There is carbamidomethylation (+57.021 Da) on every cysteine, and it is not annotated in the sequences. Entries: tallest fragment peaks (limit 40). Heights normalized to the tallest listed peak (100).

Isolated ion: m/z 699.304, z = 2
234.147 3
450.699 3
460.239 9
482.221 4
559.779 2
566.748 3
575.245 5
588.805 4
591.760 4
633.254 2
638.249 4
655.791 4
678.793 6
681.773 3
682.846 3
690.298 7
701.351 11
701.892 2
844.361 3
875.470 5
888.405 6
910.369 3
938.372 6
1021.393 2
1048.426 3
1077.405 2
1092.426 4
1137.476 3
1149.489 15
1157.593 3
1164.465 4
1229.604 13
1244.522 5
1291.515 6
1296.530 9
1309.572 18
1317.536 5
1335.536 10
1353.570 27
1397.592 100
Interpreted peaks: y(2) (234.15), y(4) (482.22), y(8) (888.41), y(9) (1048.43), y(10) (1149.49), y(10)++ (575.25), y(11) (1296.53), b(10) (1164.47), prec-H2O++ (690.30), prec (1397.59)
Assignment: TFTCTAAYPESK, carrying a sodium ion in place of a proton (+21.982 Da) at an undetermined site (very likely)
Source protein: Immunoglobulin heavy constant alpha 1 (IGHA1, P01876)
Position in protein: 201-212
Taxon: Homo sapiens
Measured neutral mass: 1396.593 Da

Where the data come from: organism=Homo sapiens. The proteins were cleaved with trypsin. Note that the instrument was maXis.